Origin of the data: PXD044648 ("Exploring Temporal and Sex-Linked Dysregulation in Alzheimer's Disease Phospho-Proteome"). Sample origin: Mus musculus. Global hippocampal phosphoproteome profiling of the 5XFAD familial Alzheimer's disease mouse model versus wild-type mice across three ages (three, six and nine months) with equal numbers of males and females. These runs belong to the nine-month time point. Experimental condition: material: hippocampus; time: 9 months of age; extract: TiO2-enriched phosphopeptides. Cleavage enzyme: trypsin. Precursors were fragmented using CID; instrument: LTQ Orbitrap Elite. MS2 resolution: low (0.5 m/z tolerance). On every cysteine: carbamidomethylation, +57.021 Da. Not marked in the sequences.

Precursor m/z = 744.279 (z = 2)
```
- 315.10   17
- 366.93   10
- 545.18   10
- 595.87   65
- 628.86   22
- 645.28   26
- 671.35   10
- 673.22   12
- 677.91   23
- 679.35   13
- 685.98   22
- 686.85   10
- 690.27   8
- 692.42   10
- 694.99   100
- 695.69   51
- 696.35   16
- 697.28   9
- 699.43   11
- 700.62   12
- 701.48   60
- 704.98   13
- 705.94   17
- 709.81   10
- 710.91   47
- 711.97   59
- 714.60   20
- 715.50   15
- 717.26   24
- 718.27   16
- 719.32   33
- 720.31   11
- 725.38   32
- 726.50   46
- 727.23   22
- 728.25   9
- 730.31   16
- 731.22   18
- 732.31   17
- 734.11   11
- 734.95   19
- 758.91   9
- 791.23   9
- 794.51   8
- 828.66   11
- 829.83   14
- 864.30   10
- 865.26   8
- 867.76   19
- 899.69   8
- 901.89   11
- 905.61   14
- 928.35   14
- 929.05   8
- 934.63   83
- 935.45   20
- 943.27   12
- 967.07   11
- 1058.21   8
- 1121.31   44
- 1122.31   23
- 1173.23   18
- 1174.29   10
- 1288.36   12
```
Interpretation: AQS[Phospho]PCFGDDDPAK (confidence 99%)
Modifications: phosphorylation on S3 | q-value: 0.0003 | Protein match: Secernin-1 (Scrn1, Q9CZC8) | Protein's organism: Mus musculus | Order not fixed by the main ion series: A1-Q2, P4-C5, G7-D8, P11-K13
Peak assignments:
```
- 315.10   17 [y3]
- 366.93   10 [b3]
- 545.18   10 [y5]
- 595.87   65 [y11-H3PO4^2]
- 628.86   22 [unassigned]
- 645.28   26 [unassigned]
- 671.35   10 [unassigned]
- 673.22   12 [b6-H3PO4]
- 677.91   23 [unassigned]
- 679.35   13 [unassigned]
- 685.98   22 [unassigned]
- 686.85   10 [unassigned]
- 690.27   8 [unassigned]
- 692.42   10 [unassigned]
- 694.99   100 [parent-H3PO4^2]
- 695.69   51 [unassigned]
- 696.35   16 [unassigned]
- 697.28   9 [unassigned]
- 699.43   11 [unassigned]
- 700.62   12 [unassigned]
- 701.48   60 [unassigned]
- 704.98   13 [unassigned]
- 705.94   17 [unassigned]
- 709.81   10 [unassigned]
- 710.91   47 [unassigned]
- 711.97   59 [unassigned]
- 714.60   20 [unassigned]
- 715.50   15 [unassigned]
- 717.26   24 [y7]
- 718.27   16 [unassigned]
- 719.32   33 [unassigned]
- 720.31   11 [unassigned]
- 725.38   32 [unassigned]
- 726.50   46 [unassigned]
- 727.23   22 [unassigned]
- 728.25   9 [unassigned]
- 730.31   16 [b7-H3PO4]
- 731.22   18 [unassigned]
- 732.31   17 [unassigned]
- 734.11   11 [unassigned]
- 734.95   19 [unassigned]
- 758.91   9 [unassigned]
- 791.23   9 [unassigned]
- 794.51   8 [unassigned]
- 828.66   11 [unassigned]
- 829.83   14 [unassigned]
- 864.30   10 [y8]
- 865.26   8 [unassigned]
- 867.76   19 [unassigned]
- 899.69   8 [unassigned]
- 901.89   11 [unassigned]
- 905.61   14 [unassigned]
- 928.35   14 [unassigned]
- 929.05   8 [unassigned]
- 934.63   83 [unassigned]
- 935.45   20 [unassigned]
- 943.27   12 [b8]
- 967.07   11 [unassigned]
- 1058.21   8 [b9]
- 1121.31   44 [y10]
- 1122.31   23 [y10+i]
- 1173.23   18 [b10]
- 1174.29   10 [b10+i]
- 1288.36   12 [y11]
```